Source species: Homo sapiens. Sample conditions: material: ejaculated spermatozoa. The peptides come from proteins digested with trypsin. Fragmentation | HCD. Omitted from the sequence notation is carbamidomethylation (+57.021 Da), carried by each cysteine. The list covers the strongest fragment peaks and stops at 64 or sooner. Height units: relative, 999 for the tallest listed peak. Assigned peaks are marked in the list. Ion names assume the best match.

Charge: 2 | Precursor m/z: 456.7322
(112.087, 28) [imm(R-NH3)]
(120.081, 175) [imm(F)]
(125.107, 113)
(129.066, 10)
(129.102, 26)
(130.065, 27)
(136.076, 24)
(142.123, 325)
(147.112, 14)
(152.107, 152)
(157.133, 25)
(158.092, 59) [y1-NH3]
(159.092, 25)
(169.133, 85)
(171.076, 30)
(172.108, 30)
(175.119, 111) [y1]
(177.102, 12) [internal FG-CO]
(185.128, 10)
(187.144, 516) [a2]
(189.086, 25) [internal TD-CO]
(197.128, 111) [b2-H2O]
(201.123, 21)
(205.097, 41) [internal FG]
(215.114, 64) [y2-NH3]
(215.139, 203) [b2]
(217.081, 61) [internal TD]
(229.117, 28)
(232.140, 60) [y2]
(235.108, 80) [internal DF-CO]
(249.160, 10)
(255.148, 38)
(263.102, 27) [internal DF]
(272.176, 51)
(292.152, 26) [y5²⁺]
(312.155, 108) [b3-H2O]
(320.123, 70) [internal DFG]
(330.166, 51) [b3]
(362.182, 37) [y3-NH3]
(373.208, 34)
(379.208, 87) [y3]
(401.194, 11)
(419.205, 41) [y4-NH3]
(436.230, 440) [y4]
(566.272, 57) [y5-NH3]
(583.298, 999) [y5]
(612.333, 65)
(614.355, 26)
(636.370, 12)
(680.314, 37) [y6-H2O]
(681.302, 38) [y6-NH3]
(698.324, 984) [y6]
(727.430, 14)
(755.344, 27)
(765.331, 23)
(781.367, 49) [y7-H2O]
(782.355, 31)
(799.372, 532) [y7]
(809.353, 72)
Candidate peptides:
1. LTDFGFGR [very strong]
Chemical formula: C42H61N11O12
Precursor error: -0.3 ppm
Taxon: Homo sapiens
Measured neutral mass: 911.450 Da
Residues the ladder does not order: none